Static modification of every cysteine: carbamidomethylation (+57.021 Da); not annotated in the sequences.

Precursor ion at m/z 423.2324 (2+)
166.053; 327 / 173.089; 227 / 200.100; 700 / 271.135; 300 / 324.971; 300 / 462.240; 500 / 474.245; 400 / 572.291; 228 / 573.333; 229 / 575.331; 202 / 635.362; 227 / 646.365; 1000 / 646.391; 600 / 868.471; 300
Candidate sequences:
- AQALWTR [0.90]
Molecular formula: C38H60N12O10; Calculated mass: 844.4555 Da; Precursor error: -6.2 ppm; Matched intensity: 49%; Backbone bonds with an ion: 3 of 6; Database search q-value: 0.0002; Protein: Chaperone protein HtpG (htpG, P0A6Z5); Precursor neutral mass: 844.450 Da; Order not shown by the fragments: A1-Q2, W5-R7
Fragment ions:
166.053; 327 "?" / 173.089; 227 "?" / 200.100; 700 "b2" / 271.135; 300 "b3" / 324.971; 300 "?" / 462.240; 500 "y3" / 474.245; 400 "?" / 572.291; 228 "?" / 573.333; 229 "?" / 575.331; 202 "y4" / 635.362; 227 "?" / 646.365; 1000 "y5" / 646.391; 600 "?" / 868.471; 300 "?"

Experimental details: Origin (species): Escherichia coli. Sample details: extract: phosphopeptide enrichment. Proteolysis: trypsin. Spectra from TripleTOF 5600.